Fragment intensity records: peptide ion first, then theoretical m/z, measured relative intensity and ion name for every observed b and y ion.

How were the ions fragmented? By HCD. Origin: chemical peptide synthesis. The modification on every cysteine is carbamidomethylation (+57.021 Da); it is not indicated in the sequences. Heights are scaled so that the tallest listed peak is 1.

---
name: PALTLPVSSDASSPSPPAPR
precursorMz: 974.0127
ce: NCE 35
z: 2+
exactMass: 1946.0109
productMz: [1451.713, 169.097, 383.229, 282.181, 966.500, 1255.591, 537.314, 721.399, 1564.797, 1354.660, 1168.559, 496.313, 1665.844, 895.463, 808.431, 175.119, 1081.527, 272.172, 726.360, 782.902, 624.346, 440.262]
i: [1.000, 0.336, 0.258, 0.249, 0.171, 0.147, 0.090, 0.077, 0.075, 0.067, 0.066, 0.060, 0.056, 0.053, 0.051, 0.043, 0.039, 0.037, 0.032, 0.014, 0.011, 0.011]
annotation: ["y15", "b2", "b4", "b3", "y10", "y13", "y5", "y7", "y16", "y14", "y12", "b5", "y17", "y9", "y8", "y1", "y11", "y2", "y15^2+", "y16^2+", "y6", "y4"]

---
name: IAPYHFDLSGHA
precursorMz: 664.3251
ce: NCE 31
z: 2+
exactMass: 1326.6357
productMz: [572.265, 442.206, 883.406, 746.347, 1143.522, 607.783, 599.278, 185.128, 523.738, 282.181, 227.114, 1046.469]
i: [1.000, 0.494, 0.476, 0.393, 0.328, 0.292, 0.189, 0.171, 0.136, 0.130, 0.113, 0.103]
annotation: ["y10^2+", "y8^2+", "y8", "y7", "y10", "y11^2+", "y6", "b2", "y9^2+", "b3", "y2", "y9"]

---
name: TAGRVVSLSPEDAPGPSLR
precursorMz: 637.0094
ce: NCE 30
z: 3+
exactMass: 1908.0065
productMz: [626.362, 871.500, 519.764, 313.685, 812.426, 784.468, 1038.521, 529.309, 697.399, 175.119, 584.352, 941.469, 1283.659, 563.280, 1212.622, 671.383, 436.253, 811.413, 472.288, 642.333, 606.815, 173.092, 485.283, 484.780, 230.114]
i: [1.000, 0.611, 0.474, 0.425, 0.283, 0.219, 0.181, 0.139, 0.132, 0.129, 0.116, 0.111, 0.088, 0.079, 0.067, 0.067, 0.063, 0.059, 0.058, 0.057, 0.056, 0.055, 0.037, 0.036, 0.034]
annotation: ["y6", "b9", "y10^2+", "y6^2+", "y8", "b8", "y10", "y5", "y7", "y1", "b6", "y9", "b13", "y11^2+", "b12", "b7", "b9^2+", "b17^2+", "y4", "b13^2+", "b12^2+", "b2", "b5", "b10^2+", "b3"]

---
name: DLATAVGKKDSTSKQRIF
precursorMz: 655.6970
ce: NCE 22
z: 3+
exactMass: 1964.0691
productMz: [868.986, 833.468, 782.944, 697.891, 747.425, 483.772, 229.118, 300.155, 999.547, 166.086, 563.330, 701.880, 472.240, 571.309, 605.333, 401.203]
i: [1.000, 0.659, 0.606, 0.576, 0.547, 0.497, 0.401, 0.227, 0.220, 0.174, 0.168, 0.156, 0.133, 0.123, 0.118, 0.105]
annotation: ["y16^2+", "y15^2+", "y14^2+", "y12^2+", "y13^2+", "y8^2+", "b2", "b3", "b10", "y1", "y4", "b14^2+", "b5", "b6", "y10^2+", "b4"]

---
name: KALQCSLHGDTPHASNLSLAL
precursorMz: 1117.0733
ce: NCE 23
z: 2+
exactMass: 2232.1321
productMz: [1051.526, 1016.007, 915.949, 959.465, 1123.611, 1022.563, 1110.536, 938.488, 1211.584, 859.407, 1053.026, 801.429, 1295.659, 1017.507, 758.870]
i: [1.000, 0.673, 0.541, 0.315, 0.193, 0.193, 0.171, 0.148, 0.116, 0.115, 0.092, 0.085, 0.083, 0.057, 0.047]
annotation: ["b20^2+", "b19^2+", "b17^2+", "b18^2+", "y11", "y10", "b10", "b8", "b11", "b16^2+", "y20^2+", "b7", "y13", "y19^2+", "b14^2+"]